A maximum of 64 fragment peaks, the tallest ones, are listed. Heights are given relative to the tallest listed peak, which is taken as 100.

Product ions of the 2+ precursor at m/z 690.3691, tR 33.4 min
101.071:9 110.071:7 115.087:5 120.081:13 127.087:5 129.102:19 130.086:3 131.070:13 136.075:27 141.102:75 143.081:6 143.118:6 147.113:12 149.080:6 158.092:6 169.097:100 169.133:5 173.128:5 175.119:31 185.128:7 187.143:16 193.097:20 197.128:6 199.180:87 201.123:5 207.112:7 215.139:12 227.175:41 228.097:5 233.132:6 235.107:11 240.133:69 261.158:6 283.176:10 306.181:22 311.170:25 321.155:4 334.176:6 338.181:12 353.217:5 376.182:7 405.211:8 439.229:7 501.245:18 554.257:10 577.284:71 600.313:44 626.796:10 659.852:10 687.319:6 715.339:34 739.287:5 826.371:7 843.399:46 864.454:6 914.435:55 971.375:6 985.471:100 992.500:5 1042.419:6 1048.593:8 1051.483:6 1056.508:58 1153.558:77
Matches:
#1 ILPAAAQDVYYR: high
Modifications: none
Monoisotopic mass: 1378.7245 Da
Matched intensity: 76%
Bond coverage: 10 of 11
Source protein: Dolichyl-diphosphooligosaccharide--protein glycosyltransferase subunit 1 (RPN1, P04843)
Residues: 283-294
Organism: Homo sapiens
Ion assignments:
175.119 → y(1)
338.181 → y(2)
501.245 → y(3)
600.313 → y(4)
715.339 → y(5)
843.399 → y(6)
914.435 → y(7)
985.471 → y(8)
1056.508 → y(9)
1153.558 → y(10)
577.284 → y(10)++
227.175 → b(2)
158.092 → y(1)-NH3
321.155 → y(2)-NH3
826.371 → y(6)-NH3
199.180 → a(2)
115.087 → internal AA-CO
141.102 → internal PA-CO
143.081 → internal AA
169.097 → internal PA
240.133 → internal PAA
311.170 → internal PAAA
353.217 → internal LPAA
439.229 → internal PAAAQ
554.257 → internal PAAAQD
101.071 → imm Q
136.075 → imm Y

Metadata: The sample was sourced from Homo sapiens. The sample: run type: fraction series; strain: HCCLM3; material: cells; health: hepatocellular carcinoma; method: Q Exactive, data-dependent LC-MS/MS. The data were collected using HCD fragmentation.